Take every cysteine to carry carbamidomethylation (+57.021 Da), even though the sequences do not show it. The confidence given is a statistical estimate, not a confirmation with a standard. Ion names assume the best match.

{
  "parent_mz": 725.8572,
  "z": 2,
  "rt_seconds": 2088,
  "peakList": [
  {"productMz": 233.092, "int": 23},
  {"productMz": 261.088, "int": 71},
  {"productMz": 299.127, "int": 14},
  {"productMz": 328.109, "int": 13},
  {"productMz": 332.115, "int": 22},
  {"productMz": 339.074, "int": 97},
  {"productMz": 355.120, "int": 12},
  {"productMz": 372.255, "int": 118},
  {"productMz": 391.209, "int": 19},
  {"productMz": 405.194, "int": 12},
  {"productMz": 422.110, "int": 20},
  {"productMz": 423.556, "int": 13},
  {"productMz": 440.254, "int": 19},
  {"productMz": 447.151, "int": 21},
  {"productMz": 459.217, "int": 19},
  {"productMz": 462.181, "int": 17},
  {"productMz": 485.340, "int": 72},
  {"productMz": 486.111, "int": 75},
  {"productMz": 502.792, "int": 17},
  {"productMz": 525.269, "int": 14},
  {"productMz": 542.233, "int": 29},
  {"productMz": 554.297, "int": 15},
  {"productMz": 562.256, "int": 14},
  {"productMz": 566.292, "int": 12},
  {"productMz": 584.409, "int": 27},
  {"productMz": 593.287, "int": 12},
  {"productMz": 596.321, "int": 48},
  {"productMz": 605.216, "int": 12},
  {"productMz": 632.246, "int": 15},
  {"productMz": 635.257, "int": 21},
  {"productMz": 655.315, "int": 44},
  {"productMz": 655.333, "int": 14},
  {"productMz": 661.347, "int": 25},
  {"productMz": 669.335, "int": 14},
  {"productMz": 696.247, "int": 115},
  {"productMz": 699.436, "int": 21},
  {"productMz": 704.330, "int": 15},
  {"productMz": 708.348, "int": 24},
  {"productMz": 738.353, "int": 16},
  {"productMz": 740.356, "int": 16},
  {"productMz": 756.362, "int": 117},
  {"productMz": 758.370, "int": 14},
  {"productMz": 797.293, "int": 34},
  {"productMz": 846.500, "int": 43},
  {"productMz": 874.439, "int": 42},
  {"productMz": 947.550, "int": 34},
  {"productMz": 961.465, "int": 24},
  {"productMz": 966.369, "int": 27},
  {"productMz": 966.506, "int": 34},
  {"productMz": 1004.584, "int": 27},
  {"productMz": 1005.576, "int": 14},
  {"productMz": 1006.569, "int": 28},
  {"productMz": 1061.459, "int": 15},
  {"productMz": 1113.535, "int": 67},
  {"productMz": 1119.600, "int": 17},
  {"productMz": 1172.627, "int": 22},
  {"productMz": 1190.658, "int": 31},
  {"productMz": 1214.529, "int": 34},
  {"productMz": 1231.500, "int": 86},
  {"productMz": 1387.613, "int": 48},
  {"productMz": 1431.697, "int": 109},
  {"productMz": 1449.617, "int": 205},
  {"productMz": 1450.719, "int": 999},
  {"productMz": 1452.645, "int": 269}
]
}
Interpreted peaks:
ion	m/z
precursor	1450.719
y3	372.255
y4	485.340
b2	261.088
y7	846.500
y8	947.550
b9	966.369
y9	1004.584
y5	584.409
a2	233.092
y11-H2O	1172.627
b4	447.151
y6	699.436
y10	1119.600
y9 2+	502.792
b10-H2O	1061.459
b6	605.216
Best candidate: MEADGTFDVLPKK
Match probability: 99%
Modifications: none
Monoisotopic mass: 1449.7174 Da
Intensity explained: 44%
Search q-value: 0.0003
Order not shown by the fragments: M1-E2, P11-K13

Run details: Enzyme used for proteolysis: trypsin.